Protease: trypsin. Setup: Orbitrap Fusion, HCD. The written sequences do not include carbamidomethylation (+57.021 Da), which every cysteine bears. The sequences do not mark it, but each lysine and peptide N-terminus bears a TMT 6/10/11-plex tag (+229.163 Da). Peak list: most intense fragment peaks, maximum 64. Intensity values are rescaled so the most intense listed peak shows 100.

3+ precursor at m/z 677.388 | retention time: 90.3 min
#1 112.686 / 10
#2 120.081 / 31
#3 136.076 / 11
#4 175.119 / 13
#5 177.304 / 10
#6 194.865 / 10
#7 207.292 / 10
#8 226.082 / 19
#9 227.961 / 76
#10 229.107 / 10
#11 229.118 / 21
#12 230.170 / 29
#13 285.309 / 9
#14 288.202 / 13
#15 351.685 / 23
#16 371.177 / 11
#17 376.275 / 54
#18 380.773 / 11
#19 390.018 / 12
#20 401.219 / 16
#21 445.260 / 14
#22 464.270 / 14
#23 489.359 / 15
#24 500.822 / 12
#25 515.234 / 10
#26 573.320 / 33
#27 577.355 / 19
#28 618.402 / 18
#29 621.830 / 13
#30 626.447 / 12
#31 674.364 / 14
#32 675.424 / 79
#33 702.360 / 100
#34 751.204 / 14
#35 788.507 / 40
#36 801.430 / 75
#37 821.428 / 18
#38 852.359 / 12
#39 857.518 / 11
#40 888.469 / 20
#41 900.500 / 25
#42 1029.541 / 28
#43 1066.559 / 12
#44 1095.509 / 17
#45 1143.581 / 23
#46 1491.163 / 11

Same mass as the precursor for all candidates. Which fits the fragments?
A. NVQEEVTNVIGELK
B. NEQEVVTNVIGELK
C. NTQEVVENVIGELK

Final answer: C, NTQEVVENVIGELK. Matched fragment ions of the b and y series: 7 for A, 7 for B and 12 for C.

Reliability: 0.99
Assignments: 376.275 y1 | 489.359 y2 | 618.402 y3 | 675.424 y4 | 788.507 y5 | 445.260 b2 | 573.320 b3 | 702.360 b4 | 801.430 b5 | 900.500 b6 | 1029.541 b7 | 1143.581 b8 | 674.364 a4 | 229.118 int. EV | 230.170 intact tag